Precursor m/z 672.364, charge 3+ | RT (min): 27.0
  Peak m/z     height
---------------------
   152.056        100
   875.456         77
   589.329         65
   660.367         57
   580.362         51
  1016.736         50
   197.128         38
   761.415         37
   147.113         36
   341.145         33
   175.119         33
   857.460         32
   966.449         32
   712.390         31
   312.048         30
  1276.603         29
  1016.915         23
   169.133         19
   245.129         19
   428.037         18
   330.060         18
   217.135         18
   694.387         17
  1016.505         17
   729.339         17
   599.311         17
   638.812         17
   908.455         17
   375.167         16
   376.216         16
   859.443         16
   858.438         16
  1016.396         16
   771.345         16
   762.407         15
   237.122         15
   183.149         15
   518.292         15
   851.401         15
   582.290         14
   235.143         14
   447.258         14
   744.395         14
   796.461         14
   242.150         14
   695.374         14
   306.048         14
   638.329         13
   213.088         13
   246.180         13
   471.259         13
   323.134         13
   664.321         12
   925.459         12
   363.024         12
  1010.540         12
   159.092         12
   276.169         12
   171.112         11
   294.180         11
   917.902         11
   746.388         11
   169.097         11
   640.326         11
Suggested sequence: QTQLQIVDTLNTAAAAAGTK
ID confidence: 99%
Bonds covered: 11 of 19; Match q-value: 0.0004; Protein: Uncharacterized protein (CCNA_00398, A0A0H3C6R0); Protein positions: 208-227; Taxon: Caulobacter vibrioides; Residues the ladder does not order: Q1-L4, V7-L10, A17-T19
Assigned peaks: 147.11 y1 | 213.09 b2-NH3 | 341.15 b3-NH3 | 376.22 y4 | 447.26 y5 | 471.26 b4 | 518.29 y6 | 582.29 b5-NH3 | 589.33 y7 | 599.31 b5 | 660.37 y8 | 694.39 b6-H2O | 695.37 b6-NH3 | 712.39 b6 | 744.40 y9-NH3 | 761.42 y9 | 858.44 y10-NH3 | 859.44 y10-NH3 13C | 875.46 y10

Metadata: The analysed material came from Caulobacter vibrioides NA1000. Experimental condition: strain: NA1000; material: cells; genotype: wild type; time: exponential phase; medium: PYE; extract: SCX fraction, IMAC phosphopeptide enrichment. The digesting enzyme was trypsin. Instrument used: Q Exactive. Fragmentation used: HCD.